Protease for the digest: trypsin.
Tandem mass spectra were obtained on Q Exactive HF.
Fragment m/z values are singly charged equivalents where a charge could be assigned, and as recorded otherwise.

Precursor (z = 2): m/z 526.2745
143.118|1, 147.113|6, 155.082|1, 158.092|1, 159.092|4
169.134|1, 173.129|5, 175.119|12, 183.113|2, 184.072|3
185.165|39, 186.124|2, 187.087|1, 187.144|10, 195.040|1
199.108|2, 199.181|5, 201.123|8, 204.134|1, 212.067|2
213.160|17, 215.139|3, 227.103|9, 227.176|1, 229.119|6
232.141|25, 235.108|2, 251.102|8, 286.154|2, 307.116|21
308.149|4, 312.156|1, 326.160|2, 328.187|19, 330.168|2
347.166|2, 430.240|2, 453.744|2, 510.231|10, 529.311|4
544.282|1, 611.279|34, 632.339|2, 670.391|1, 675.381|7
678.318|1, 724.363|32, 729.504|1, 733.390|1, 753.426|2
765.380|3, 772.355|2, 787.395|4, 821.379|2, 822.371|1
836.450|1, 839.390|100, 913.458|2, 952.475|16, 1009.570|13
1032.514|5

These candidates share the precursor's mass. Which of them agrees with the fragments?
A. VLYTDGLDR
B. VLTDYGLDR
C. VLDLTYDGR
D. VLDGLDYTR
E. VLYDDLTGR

C; VLDLTYDGR.

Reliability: very strong, 99%
Peak labels: 175.12 (y_1), 232.14 (y_2), 347.17 (y_3), 510.23 (y_4), 611.28 (y_5), 724.36 (y_6), 839.39 (y_7), 952.48 (y_8), 213.16 (b_2), 328.19 (b_3), 158.09 (y_1-NH3), 821.38 (y_7-H2O), 822.37 (y_7-NH3), 185.17 (a_2), 187.14 (int LT-CO), 201.12 (int LD-CO), 215.14 (int LT), 229.12 (int LD), 312.16 (int DLT-H2O), 330.17 (int DLT)